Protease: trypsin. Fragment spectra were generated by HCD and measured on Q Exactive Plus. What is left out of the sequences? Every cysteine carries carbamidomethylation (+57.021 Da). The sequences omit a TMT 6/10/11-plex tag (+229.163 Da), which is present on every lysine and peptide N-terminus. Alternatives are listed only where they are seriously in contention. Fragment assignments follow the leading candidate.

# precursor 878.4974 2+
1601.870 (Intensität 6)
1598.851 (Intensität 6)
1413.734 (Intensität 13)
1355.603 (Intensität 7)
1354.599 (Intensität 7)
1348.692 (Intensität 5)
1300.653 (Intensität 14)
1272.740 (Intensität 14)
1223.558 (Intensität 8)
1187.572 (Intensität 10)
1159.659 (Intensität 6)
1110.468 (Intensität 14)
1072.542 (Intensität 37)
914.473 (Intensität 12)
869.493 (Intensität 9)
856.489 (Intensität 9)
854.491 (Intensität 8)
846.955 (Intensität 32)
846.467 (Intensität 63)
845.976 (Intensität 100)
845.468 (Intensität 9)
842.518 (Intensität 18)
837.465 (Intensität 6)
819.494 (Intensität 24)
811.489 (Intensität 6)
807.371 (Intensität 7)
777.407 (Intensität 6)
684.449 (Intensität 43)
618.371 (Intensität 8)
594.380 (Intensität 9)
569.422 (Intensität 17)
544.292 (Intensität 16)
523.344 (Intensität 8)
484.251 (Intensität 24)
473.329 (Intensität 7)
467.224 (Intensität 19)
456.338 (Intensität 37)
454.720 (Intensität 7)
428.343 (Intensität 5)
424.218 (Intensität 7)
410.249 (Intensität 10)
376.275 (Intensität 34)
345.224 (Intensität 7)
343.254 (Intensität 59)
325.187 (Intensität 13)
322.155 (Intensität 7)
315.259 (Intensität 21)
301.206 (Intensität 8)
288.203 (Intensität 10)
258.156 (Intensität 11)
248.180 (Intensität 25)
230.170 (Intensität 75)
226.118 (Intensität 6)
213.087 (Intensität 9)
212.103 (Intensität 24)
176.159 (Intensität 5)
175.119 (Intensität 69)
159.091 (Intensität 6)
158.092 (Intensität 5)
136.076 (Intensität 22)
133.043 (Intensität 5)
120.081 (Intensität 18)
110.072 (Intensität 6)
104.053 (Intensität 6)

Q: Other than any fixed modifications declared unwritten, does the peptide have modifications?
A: The answer is no.

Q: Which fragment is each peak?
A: 175.119: y1 +R, 484.251: y4 +PPD, 914.473: y8, 1072.542: y10 +GT, 1187.572: y11 +D, 1300.653: y12 +L, 1413.734: y13 +I, 343.254: b1 +L, 456.338: b2 +I, 569.422: b3 +L, 684.449: b4 +D, 842.518: b6 +GT, 1159.659: b9 +PYG, 1272.740: b10 +L, 158.092: y1-NH3, 467.224: y4-NH3, 315.259: a1, 428.343: a2, 869.493: p-H2O++, 213.087: internal PD, 136.076: immonium Y, 230.170: cleaved tag

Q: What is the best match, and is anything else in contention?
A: LILDGTPYGLPPDR
Match probability: 99%

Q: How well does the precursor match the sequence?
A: The deviation from the calculated m/z of 878.4958 is +1.9 ppm.